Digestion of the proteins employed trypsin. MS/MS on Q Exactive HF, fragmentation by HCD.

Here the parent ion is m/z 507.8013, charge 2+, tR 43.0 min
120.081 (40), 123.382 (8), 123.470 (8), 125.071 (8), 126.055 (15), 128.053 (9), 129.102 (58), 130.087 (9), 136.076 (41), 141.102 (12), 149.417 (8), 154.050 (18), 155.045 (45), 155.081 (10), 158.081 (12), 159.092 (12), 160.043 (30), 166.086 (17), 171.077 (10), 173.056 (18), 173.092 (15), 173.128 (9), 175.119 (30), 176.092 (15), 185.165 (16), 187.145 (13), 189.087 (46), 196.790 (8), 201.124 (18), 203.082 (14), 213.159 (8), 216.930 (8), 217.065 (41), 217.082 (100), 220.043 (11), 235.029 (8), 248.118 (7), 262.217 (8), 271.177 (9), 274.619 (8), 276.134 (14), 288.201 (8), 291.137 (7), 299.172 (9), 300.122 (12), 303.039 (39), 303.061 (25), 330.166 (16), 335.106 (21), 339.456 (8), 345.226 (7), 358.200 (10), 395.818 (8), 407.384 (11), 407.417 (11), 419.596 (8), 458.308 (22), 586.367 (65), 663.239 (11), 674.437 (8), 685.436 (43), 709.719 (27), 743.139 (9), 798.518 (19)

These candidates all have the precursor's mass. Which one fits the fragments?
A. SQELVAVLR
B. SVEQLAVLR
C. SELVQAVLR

The peptide is SELVQAVLR (C). Count of matched b and y ions: 3 for A, 3 for B and 8 for C.

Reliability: near certain, 99%
Explained peaks: {"y1+": 175.119, "a2+": 189.087, "b2+": 217.082, "y2-NH3+": 271.177, "y2+": 288.201, "int VQA": 299.172, "b3+": 330.166, "y4+": 458.308, "y5+": 586.367, "y6+": 685.436, "y7+": 798.518}